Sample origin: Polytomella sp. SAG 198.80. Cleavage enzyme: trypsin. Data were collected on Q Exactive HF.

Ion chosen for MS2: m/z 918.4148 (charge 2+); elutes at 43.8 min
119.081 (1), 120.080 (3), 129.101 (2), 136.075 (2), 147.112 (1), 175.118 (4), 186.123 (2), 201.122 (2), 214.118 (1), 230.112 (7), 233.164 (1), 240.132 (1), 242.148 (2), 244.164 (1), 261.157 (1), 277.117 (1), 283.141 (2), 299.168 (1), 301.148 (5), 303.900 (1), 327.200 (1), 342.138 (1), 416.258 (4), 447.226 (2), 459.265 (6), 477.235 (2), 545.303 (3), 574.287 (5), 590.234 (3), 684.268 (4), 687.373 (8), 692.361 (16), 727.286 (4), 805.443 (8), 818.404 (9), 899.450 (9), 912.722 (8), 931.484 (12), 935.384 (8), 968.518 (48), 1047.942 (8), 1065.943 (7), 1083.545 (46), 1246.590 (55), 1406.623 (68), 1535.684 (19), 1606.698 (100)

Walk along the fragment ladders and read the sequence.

The precursor ion (m/z 918.4148, charge 2+) has a neutral mass of 1834.815 Da.

The y series is read from the C-terminus and starts from water plus a proton (19.018):
y1 175.118: +156.100 = R
y 416.258: +241.140 = a gap consistent with L/I + Q
y 545.303: +129.045 = E
y 692.361: +147.058 = F
y 805.443: +113.082 = L/I
y 968.518: +163.075 = Y
y 1083.545: +115.027 = D
y 1246.590: +163.045 = Y
y 1406.623: +160.033 = C(+57.02)
y 1535.684: +129.061 = E
Delta (MH+ - last y): 300.14 = a gap consistent with H + Y, or N + W

Start at 1.007 (a proton) and follow the b series from the N-terminus:
b2 230.112: +229.105 = a gap consistent with Q + T
b3 301.148: +71.036 = A
b5 590.234: +289.086 = a gap consistent with C(+57.02) + E

From these steps alone: <229.105>AEC(+57.02)YDYLFE<241.140>R. L is written for L/I.

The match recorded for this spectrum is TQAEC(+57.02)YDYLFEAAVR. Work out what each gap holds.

TQ accounts for the 229.105 gap (calc. 229.106).
AAV accounts for the 241.140 gap (calc. 241.143).
Whole peptide: calculated 1834.820 Da, measured 1834.815.

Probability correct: 0.99
Matched peaks:
F immonium	120.080
Y immonium	136.075
y1	175.118
b2	230.112
int(LF-CO)	233.164
int(AAV)	242.148
int(LF)	261.157
int(FE)	277.117
b3-H2O	283.141
b3	301.148
y4	416.258
y5	545.303
b5	590.234
y6	692.361
y7	805.443
y8	968.518
y9	1083.545
y10	1246.590
y11	1406.623
y12	1535.684
y13	1606.698